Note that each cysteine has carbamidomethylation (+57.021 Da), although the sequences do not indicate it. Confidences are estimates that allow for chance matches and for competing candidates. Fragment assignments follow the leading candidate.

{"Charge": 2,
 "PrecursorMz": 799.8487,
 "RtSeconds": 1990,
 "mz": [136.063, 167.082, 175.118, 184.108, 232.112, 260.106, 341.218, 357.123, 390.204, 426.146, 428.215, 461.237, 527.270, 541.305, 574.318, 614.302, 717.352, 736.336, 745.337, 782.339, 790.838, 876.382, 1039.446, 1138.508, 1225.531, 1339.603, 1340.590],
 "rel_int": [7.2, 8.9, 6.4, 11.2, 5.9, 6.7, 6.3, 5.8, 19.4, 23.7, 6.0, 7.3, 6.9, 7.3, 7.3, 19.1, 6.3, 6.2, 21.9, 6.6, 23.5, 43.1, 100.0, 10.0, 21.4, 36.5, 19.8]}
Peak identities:
y1: 175.118
y4: 390.204
y5: 527.270
y6: 614.302
y7: 745.337
y8: 876.382
y9: 1039.446
y10: 1138.508
y11: 1225.531
y12: 1339.603
b2: 260.106
b3-NH3: 357.123
a2: 232.112
prec-H2O^2: 790.838
Proposed sequence: QMNSVYMMSHSGAR
Probability correct: 99%
Other possibilities: none in contention
Elemental formula: C64H103N21O21S3
Precursor error: +1.8 ppm
Cleavages seen: 10 of 13
Source protein: DNA-directed RNA polymerase subunit beta' (rpoC, Q57CP9)
Position in protein: 715-728
Measured neutral mass: 1597.683 Da
Order not fixed by the main ion series: Q1-M2, S11-A13

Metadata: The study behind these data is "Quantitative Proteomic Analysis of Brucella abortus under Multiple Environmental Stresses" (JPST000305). Material from Brucella abortus was analysed. Digestion was done with trypsin. Which instrument? Q Exactive.